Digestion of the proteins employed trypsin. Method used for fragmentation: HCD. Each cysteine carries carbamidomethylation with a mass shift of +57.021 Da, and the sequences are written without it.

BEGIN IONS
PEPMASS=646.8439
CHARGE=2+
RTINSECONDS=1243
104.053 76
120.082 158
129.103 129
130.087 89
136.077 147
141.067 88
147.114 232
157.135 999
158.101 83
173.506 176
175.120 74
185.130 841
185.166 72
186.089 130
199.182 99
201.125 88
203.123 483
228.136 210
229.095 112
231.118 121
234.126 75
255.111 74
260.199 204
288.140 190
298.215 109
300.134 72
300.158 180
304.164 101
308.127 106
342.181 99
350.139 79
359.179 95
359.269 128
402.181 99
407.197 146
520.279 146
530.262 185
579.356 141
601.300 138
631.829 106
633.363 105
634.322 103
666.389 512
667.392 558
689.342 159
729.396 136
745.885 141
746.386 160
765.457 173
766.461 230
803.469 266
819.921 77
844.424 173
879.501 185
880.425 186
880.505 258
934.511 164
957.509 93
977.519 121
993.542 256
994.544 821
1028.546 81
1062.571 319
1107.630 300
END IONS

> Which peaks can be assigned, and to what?
147.114 → y1 +K
520.279 → y6
633.363 → y7 +L
803.469 → y9 +GL
934.511 → y10 +M
1062.571 → y12 +GA
231.118 → b2 +MV
288.140 → b3 +G
359.179 → b4 +A
129.103 → y1-H2O
130.087 → y1-NH3
201.125 → y2-NH3
203.123 → a2
104.053 → imm M

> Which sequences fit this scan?
MVGAMGLLSSAGAK
Reliability: 99%
Alternative assignments: none in contention

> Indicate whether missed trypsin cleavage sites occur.
No missed sites.